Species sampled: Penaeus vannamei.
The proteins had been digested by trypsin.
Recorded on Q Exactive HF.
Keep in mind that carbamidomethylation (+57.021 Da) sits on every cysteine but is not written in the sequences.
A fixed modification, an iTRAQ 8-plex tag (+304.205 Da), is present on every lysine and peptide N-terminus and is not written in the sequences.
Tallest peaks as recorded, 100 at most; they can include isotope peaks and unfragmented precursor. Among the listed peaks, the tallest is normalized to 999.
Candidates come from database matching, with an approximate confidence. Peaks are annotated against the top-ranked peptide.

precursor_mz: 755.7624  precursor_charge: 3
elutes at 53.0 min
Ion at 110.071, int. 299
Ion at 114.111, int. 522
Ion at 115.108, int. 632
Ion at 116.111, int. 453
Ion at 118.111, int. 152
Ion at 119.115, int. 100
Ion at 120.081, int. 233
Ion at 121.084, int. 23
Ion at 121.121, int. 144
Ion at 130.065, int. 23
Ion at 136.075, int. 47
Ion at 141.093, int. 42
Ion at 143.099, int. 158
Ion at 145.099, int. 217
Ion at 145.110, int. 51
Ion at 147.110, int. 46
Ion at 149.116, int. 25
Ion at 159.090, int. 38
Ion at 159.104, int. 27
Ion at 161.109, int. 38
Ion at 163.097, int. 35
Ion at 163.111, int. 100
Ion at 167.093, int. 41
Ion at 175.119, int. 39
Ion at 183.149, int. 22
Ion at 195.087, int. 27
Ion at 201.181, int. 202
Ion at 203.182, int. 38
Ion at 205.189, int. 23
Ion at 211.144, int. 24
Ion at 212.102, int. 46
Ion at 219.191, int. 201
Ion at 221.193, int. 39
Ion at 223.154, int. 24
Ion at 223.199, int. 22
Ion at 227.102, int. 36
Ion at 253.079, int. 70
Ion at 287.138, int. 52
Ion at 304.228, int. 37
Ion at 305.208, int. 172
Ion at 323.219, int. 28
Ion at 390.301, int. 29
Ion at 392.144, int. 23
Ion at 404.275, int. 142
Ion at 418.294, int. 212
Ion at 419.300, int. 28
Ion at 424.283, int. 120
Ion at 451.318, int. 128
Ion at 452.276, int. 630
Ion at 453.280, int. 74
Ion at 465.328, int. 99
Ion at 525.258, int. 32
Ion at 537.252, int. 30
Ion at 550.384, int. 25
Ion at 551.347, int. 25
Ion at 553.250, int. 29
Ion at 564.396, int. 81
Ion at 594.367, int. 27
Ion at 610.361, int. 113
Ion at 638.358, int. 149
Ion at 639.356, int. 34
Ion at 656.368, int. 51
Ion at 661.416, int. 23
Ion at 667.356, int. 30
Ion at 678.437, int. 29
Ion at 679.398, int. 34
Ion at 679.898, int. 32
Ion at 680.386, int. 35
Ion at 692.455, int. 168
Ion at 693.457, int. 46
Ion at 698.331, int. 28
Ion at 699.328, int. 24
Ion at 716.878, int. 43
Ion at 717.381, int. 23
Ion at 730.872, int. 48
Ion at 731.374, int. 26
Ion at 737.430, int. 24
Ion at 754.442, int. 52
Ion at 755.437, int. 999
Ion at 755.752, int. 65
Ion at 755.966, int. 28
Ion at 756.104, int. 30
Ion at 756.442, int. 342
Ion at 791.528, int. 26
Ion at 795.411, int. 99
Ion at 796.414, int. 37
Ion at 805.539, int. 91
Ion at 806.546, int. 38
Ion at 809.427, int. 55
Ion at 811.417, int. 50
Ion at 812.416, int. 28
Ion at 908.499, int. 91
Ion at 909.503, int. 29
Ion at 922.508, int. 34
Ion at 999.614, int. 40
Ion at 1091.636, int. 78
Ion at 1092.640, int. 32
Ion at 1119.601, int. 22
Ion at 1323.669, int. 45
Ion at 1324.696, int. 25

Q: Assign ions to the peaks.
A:
y1 451.318
y2 550.384
y3 678.437
y4 791.528
b1 404.275
b2 551.347
b3 680.386
b4 809.427
b5 922.508
y3-NH3 661.416
H immonium 110.071
whole tag 305.208
reporter ion 114.111
reporter ion 115.108
reporter ion 116.111
reporter ion 118.111
reporter ion 119.115
reporter ion 121.121

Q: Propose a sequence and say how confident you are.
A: VFEELPNFGHIQVK, probability 0.99

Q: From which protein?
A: Hemocyanin (C7M84_003447, A0A3R7N5I8), residues 574 to 587.

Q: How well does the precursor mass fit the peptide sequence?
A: The error is -5.5 ppm, given a calculated m/z of 755.7666.